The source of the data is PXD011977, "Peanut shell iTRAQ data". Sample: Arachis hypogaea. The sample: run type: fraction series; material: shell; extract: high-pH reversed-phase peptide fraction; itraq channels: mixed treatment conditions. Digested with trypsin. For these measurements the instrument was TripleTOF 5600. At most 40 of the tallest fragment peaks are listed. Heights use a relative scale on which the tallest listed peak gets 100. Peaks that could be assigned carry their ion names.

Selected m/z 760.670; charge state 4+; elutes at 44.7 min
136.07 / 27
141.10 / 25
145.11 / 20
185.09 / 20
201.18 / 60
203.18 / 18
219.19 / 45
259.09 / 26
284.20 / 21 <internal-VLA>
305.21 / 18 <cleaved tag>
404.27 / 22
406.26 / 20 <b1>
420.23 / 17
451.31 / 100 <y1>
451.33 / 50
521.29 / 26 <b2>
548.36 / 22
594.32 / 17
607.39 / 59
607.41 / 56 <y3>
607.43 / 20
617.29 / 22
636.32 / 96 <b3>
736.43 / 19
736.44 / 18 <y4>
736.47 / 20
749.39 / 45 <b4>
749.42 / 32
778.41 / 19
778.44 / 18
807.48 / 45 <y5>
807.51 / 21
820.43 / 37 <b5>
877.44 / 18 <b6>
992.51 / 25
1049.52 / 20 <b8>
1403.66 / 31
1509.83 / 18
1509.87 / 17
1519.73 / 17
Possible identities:
  (itraq8)-TN(deam)DLAGDGTTTSVVLAQGLIAEGVK(itraq8) - 0.90
Theoretical neutral mass: 3038.6597 Da
Share of listed intensity explained: 42%
Bond coverage: 11 of 24
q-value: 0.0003
Precursor neutral mass: 3038.651 Da
Residues the ladder does not order: D7-G8, T9-I20, G23-V24